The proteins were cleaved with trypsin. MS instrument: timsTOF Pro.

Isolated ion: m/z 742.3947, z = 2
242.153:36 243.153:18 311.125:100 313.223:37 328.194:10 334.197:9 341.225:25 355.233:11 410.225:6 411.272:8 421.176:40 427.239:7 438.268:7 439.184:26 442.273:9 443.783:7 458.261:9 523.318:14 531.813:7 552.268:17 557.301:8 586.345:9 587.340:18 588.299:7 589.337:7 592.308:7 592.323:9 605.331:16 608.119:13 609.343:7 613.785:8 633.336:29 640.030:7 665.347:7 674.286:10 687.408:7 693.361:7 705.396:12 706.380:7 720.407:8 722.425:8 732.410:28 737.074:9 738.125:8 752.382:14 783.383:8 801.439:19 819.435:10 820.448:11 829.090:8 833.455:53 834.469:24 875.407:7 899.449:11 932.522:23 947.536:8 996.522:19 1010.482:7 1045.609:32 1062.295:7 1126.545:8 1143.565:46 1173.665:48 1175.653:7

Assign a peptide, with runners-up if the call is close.
LGAVPFFSLLQYE (prob. 99%)

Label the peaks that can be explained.
b3 242.153
y2 311.125
a4 313.223
b4 341.225
LLQ internal 355.233
y3-H2O 421.176
b5 438.268
y3 439.184
y4 552.268
y5 665.347
PFFSLL internal 705.396
b7 732.410
y6 752.382
b8-H2O 801.439
b8 819.435
y7 899.449
b9 932.522
b10 1045.609
y9-NH3 1126.545
y9 1143.565
b11 1173.665

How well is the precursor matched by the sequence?
Taking 742.3952 as the calculated m/z, the error equals -0.7 ppm.

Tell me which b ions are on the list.
b3, b4, b5, b7, b8, b9, b10 and b11.

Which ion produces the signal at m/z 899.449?
m/z 899.449 is assigned as y7, that is, the last 7 residues (FSLLQYE), charge 1+.